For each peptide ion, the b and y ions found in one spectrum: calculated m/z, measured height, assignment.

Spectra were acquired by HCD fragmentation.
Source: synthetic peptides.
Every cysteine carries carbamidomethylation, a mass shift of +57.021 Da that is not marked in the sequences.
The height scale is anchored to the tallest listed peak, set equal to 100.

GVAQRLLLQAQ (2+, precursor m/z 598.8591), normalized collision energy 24
147.076|60 <y1>
157.097|7 <b2>
218.114|100 <y2>
228.134|4 <b3>
313.193|7 <b6++>
346.172|38 <y3>
356.193|1 <b4>
369.735|2 <b7++>
426.277|10 <b8++>
459.256|36 <y4>
485.296|2 <y8++>
490.306|31 <b9++>
512.294|11 <b5>
520.814|7 <y9++>
525.825|34 <b10++>
572.340|6 <y5>
625.378|13 <b6>
685.424|4 <y6>
738.462|67 <b7>
841.525|5 <y7>
851.546|71 <b8>
969.584|4 <y8>
979.605|90 <b9>
1040.621|7 <y9>
1050.642|57 <b10>

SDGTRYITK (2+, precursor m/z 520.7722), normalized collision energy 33
147.113|100 <y1>
203.066|22 <b2>
248.160|44 <y2>
260.088|3 <b3>
361.245|4 <y3>
419.743|52 <y7++>
477.256|9 <y8++>
517.237|18 <b5>
524.308|6 <y4>
680.300|39 <b6>
680.409|7 <y5>
781.457|23 <y6>
793.384|53 <b7>
838.478|29 <y7>
894.432|28 <b8>
953.505|9 <y8>

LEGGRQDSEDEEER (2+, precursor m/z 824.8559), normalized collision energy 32
175.119|38 <y1>
243.134|8 <b2>
300.155|1 <b3>
304.162|53 <y2>
433.204|15 <y3>
513.278|11 <b5>
544.236|7 <b10++>
562.247|55 <y4>
608.757|3 <b11++>
641.337|4 <b6>
646.771|2 <y10++>
673.279|2 <b12++>
675.282|2 <y11++>
677.274|14 <y5>
703.793|100 <y12++>
756.363|51 <b7>
768.314|5 <y13++>
806.316|4 <y6>
843.396|3 <b8>
893.348|48 <y7>
972.438|10 <b9>
1008.375|10 <y8>
1087.465|50 <b10>
1136.434|9 <y9>
1216.508|14 <b11>
1345.550|26 <b12>
1474.593|16 <b13>